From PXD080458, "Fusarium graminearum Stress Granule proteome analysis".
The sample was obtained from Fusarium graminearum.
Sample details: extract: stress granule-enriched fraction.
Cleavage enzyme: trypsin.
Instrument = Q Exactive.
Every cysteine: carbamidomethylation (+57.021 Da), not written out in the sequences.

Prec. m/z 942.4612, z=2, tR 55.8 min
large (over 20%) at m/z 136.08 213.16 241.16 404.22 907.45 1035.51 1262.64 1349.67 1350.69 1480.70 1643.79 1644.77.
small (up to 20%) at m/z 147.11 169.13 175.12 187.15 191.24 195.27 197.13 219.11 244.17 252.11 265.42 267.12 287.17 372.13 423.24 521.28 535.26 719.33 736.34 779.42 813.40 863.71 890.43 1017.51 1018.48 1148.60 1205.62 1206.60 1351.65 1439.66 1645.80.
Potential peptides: {"[Delta:H(2)C(2)]-TLYMSGGIQPCNITFR": 0.85}
Modifications: an acetaldehyde adduct on the N-terminus | Intensity explained: 79% | Bond coverage: 10 of 15 | Measured neutral mass: 1882.908 Da
Assignments: 136.08 [imm(Y)] | 175.12 [y1+] | 213.16 [a2+] | 241.16 [b2+] | 372.13 [PCN internal] | 404.22 [b3+] | 423.24 [y3+] | 535.26 [b4+] | 736.34 [b7+] | 890.43 [y7-NH3+] | 907.45 [y7+] | 1017.51 [y8-H2O+] | 1018.48 [y8-NH3+] | 1035.51 [y8+] | 1148.60 [y9+] | 1205.62 [y10+] | 1262.64 [y11+] | 1349.67 [y12+] | 1480.70 [y13+] | 1643.79 [y14+]